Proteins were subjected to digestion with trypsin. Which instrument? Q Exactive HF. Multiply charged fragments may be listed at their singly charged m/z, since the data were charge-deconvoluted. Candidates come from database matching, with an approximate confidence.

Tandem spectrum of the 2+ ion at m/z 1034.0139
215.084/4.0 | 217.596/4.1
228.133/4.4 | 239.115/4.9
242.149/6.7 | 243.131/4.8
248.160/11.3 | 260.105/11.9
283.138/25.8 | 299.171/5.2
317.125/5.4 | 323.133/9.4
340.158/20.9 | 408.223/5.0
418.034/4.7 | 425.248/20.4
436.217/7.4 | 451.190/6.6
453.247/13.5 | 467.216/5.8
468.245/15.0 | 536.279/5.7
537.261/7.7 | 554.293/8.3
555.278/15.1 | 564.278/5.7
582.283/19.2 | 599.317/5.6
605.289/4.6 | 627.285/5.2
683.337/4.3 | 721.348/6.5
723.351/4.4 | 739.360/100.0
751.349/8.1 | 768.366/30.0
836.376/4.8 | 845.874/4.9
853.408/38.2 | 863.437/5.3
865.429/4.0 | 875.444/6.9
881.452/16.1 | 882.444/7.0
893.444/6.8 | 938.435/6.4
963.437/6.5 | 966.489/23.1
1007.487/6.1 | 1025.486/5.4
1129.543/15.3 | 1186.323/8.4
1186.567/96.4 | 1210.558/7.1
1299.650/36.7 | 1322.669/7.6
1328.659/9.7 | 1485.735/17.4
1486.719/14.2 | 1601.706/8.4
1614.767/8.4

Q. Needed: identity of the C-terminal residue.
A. K (lysine).

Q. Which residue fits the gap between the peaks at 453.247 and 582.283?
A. The gap is 129.036, which matches glutamate (E), residue mass 129.043.

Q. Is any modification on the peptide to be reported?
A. No.

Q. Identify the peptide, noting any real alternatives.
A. PGQGLEWIGYINPSSGYTK
Probability: 99%
Next best: none

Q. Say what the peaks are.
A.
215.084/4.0 n/a | 217.596/4.1 n/a
228.133/4.4 int. IN | 239.115/4.9 n/a
242.149/6.7 n/a | 243.131/4.8 int. LE
248.160/11.3 y2 | 260.105/11.9 n/a
283.138/25.8 b3 | 299.171/5.2 int. QGL
317.125/5.4 n/a | 323.133/9.4 b4-NH3
340.158/20.9 b4 | 408.223/5.0 n/a
418.034/4.7 n/a | 425.248/20.4 a5
436.217/7.4 b5-NH3 | 451.190/6.6 n/a
453.247/13.5 b5 | 467.216/5.8 n/a
468.245/15.0 y4 | 536.279/5.7 n/a
537.261/7.7 y5-H2O | 554.293/8.3 a6
555.278/15.1 y5 | 564.278/5.7 b6-H2O
582.283/19.2 b6 | 599.317/5.6 n/a
605.289/4.6 n/a | 627.285/5.2 n/a
683.337/4.3 n/a | 721.348/6.5 y7-H2O
723.351/4.4 n/a | 739.360/100.0 y7
751.349/8.1 b7-NH3 | 768.366/30.0 b7
836.376/4.8 y8-NH3 | 845.874/4.9 n/a
853.408/38.2 y8 | 863.437/5.3 b8-H2O
865.429/4.0 n/a | 875.444/6.9 n/a
881.452/16.1 b8 | 882.444/7.0 n/a
893.444/6.8 n/a | 938.435/6.4 n/a
963.437/6.5 n/a | 966.489/23.1 y9
1007.487/6.1 n/a | 1025.486/5.4 parent-NH3++
1129.543/15.3 y10 | 1186.323/8.4 n/a
1186.567/96.4 y11 | 1210.558/7.1 n/a
1299.650/36.7 y12 | 1322.669/7.6 n/a
1328.659/9.7 b12 | 1485.735/17.4 y13
1486.719/14.2 n/a | 1601.706/8.4 n/a
1614.767/8.4 y14

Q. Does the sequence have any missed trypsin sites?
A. No.

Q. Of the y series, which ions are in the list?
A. y2, y4, y5, y7, y8, y9, y10, y11, y12, y13 and y14.